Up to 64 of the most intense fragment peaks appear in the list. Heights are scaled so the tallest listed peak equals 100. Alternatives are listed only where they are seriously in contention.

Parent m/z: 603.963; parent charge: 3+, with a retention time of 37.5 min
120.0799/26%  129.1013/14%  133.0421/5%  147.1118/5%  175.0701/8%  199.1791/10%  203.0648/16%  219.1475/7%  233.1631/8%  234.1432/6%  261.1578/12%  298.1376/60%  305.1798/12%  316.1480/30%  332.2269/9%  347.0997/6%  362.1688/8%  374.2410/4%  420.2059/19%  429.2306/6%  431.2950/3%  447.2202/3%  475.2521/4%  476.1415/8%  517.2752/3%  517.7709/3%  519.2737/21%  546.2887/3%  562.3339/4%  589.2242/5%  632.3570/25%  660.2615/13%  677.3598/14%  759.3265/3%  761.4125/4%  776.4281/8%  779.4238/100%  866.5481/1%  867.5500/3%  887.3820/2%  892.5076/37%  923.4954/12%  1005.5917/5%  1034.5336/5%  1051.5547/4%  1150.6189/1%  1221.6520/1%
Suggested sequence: C(+57.02)GEEIAVQFVDMVKGK
Confidence: secure, 99%
Modified residues: carbamidomethylation on C1 | Molecular formula: C78H128N20O25S2 | Backbone bonds with an ion: 12 of 15 | Precursor neutral mass: 1808.867 Da
Peaks accounted for: imm F at 120.0799, y1-H2O at 129.1013, a1 at 133.0421, y1 at 147.1118, y3 at 332.2269, b3 at 347.0997, FVD internal at 362.1688, y4 at 431.2950, b4 at 476.1415, y9-H2O^2+ at 517.2752, y9-NH3^2+ at 517.7709, y5 at 562.3339, b5 at 589.2242, b6 at 660.2615, y6 at 677.3598, b7 at 759.3265, y7 at 776.4281, b8 at 887.3820, y8 at 923.4954, y9-NH3 at 1034.5336, y9 at 1051.5547, y10 at 1150.6189, y11 at 1221.6520

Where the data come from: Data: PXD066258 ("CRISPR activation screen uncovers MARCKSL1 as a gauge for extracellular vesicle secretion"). Organism(s): Homo sapiens. The digestion used trypsin. The fragmentation method was HCD.